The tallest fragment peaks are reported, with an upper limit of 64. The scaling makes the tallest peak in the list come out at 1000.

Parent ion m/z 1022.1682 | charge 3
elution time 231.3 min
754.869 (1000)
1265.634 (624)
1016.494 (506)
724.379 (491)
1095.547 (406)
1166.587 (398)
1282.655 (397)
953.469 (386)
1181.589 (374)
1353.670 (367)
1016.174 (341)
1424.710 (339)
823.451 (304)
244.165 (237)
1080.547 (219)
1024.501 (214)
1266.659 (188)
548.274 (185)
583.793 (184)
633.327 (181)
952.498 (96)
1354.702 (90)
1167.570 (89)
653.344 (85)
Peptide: (-17.03)-QRVETEQVAAAVNQM(+15.99)AATSQEVANHVQR (prob. 90%)
Modifications: cyclisation to pyroglutamate on the N-terminus and oxidation on M15
Molecular formula: C125H206N42O46S
Intensity explained: 61%
Cleavages seen: 11 of 27
Protein match: Methyl-accepting chemotaxis protein (E6B08_08910, A0A4D6XAT2)
Residues: 274-301
Neutral mass: 3063.483 Da
Fragment matches:
548.274 b10++
583.793 b11++
633.327 b12++
653.344 y5
724.379 y6
823.451 y7
952.498 y8
953.469 b8
1016.174 prec-H2O+++
1016.494 prec-NH3+++
1024.501 b9
1080.547 y9
1095.547 b10
1166.587 b11
1167.570 y10
1265.634 b12

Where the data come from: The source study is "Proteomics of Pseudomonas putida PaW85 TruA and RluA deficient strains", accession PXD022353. The sample was sourced from Pseudomonas putida KT2440. The study asks how loss of the tRNA pseudouridine synthases TruA or RluA changes the proteome of Pseudomonas putida, in relation to an elevated mutation frequency. Wild-type, truA deletion and rluA deletion strains were grown in three independent cultures each to mid-log phase and compared by label-free whole-cell proteomics. Recorded for this sample: strain: PaW85 (KT2440 isogenic); material: whole cells; genotype: wild type; medium: M9 glucose + casamino acids; time: mid-log phase. Digestion: trypsin. The data come from LTQ Orbitrap XL.